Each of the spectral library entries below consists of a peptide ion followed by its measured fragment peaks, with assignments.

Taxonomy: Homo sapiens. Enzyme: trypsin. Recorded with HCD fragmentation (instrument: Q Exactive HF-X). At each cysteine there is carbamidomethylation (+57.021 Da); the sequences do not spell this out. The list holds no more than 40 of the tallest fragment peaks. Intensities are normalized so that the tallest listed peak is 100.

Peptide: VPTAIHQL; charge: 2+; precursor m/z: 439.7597
390.2247   100 <y7++>
682.3903   42 <y6>
397.2201   41 <y3>
324.6770   34
169.1338   29 <a2>
381.7122   23 <y7-NH3++>
581.3418   23 <y5>
171.1133   21 <int. PT-CO>
197.1287   20 <b2>
520.2889   20 <int. PTAIH>
333.6822   20
242.1502   20 <y2-H2O>
779.4437   18 <y7>
243.1335   17 <y2-NH3>
199.1081   17 <int. PT>
110.0717   16 <H immonium>
266.1253   15 <int. HQ>
423.2350   15 <int. TAIH>
260.1607   14 <y2>
101.0714   13 <Q immonium>
551.2941   11
269.1613   11
310.6810   10
510.3040   10 <y4>
665.3652   9 <y6-NH3>
270.1451   8 <int. PTA>
492.2949   8 <y4-H2O>
692.3716   8
322.1873   7 <int. AIH>
648.3486   7 <int. PTAIHQ>
251.1506   6 <int. IH>
362.1829   5
381.2180   5 <y7-H2O++>
383.2268   5 <int. PTAI>
450.2459   5 <int. AIHQ>
564.3134   5 <y5-NH3>
395.2395   5
355.2336   4
379.2090   4 <y3-H2O>
252.1340   4 <int. PTA-H2O>
Reliability: 99%

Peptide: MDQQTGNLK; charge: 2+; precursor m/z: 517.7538
453.7401   100
129.1033   63 <y1-H2O>
104.0542   59 <M immonium>
809.4186   41
532.3145   39 <y5>
903.4547   36 <y8>
301.2985   33
405.2128   31
101.0719   27 <Q immonium>
127.0876   25
771.3973   24 <y7-NH3>
805.4144   23
385.7146   22 <y7-H2O++>
247.0758   21 <b2>
431.2602   20 <y4>
147.1144   19 <y1>
643.3445   19 <y6-NH3>
175.1206   17
130.0872   16 <y1-NH3>
212.6011   15
201.0699   15
245.0792   14
639.3459   14
110.0722   14
788.4272   13 <y7>
155.0832   12
260.2004   12 <y2>
660.3696   12 <y6>
482.2570   12
396.1909   10
756.6953   10
212.6297   10
136.0770   10
640.3599   10
886.4381   10 <y8-NH3>
320.1808   10
432.2155   9
173.0938   9
361.2208   9
773.3845   9
Reliability: 99%

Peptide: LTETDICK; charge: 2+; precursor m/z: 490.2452
307.1454   100 <y2>
187.1453   97 <a2>
765.3492   72 <y6>
136.0768   63
866.3998   61 <y7>
636.3060   48 <y5>
215.1403   43 <b2>
142.1239   41
420.2297   34 <y3>
147.1136   32 <y1>
197.1298   30 <b2-H2O>
129.1033   28 <y1-H2O>
249.1616   24
175.1200   20
152.1082   19
535.2600   18 <y4>
747.3345   18 <y6-H2O>
213.0889   17 <int. TE-H2O>
141.1029   16
120.0814   16
133.0436   16 <C(cam) immonium>
148.0611   15
231.0984   14 <int. TE>
169.1342   14
203.1033   13 <int. TE-CO>
346.1256   13 <int. ETD>
102.0556   13 <E immonium>
110.0723   12
848.3807   11 <y7-H2O>
810.4685   11
301.2995   11
130.0871   11 <y1-NH3>
125.1081   10
289.1339   10 <y2-H2O>
548.7031   10
169.0982   10
237.1352   10
454.7336   10
274.1237   9 <int. IC>
547.2853   9
Reliability: 99%